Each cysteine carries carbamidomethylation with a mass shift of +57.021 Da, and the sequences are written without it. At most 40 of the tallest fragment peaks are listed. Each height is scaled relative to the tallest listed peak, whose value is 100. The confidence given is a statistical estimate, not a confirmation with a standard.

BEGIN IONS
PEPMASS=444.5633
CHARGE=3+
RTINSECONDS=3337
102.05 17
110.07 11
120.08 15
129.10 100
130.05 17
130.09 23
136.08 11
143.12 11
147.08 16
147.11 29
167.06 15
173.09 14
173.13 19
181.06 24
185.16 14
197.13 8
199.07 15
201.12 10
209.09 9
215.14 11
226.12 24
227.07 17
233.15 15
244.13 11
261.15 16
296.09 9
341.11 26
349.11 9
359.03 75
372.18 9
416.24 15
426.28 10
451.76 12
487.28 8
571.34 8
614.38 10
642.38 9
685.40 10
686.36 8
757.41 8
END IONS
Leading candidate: EDNAAIRGMINK - 0.90
PTMs: none | Formula: C54H94N18O19S | Precursor error: +1.3 ppm | Share of listed intensity explained: 39% | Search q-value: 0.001 | From protein: Large ribosomal subunit protein uL30 (rpmD, P19947) | Position in protein: 38-49 | Species: Bacillus subtilis | Observed mass: 1330.668 Da | Cleavage: one end was not made by the enzyme
Annotation: 129.10 [y1-H2O]; 147.11 [y1]; 341.11 [b3-H2O]; 130.09 [y1-NH3]; 102.05 [a1]; 227.07 [b2-H2O]; 261.15 [y2]; 416.24 [y7++]; 451.76 [y8++]; 244.13 [y2-NH3]; 487.28 [y9++]

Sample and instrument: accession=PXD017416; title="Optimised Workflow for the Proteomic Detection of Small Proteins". The sample comes from Bacillus subtilis subsp. subtilis str. 168. The sample: strain: 168 trp+; material: cells (intracellular proteins); extract: Lys-C digest; method: Q Exactive, HCD. MS/MS fragmentation: HCD.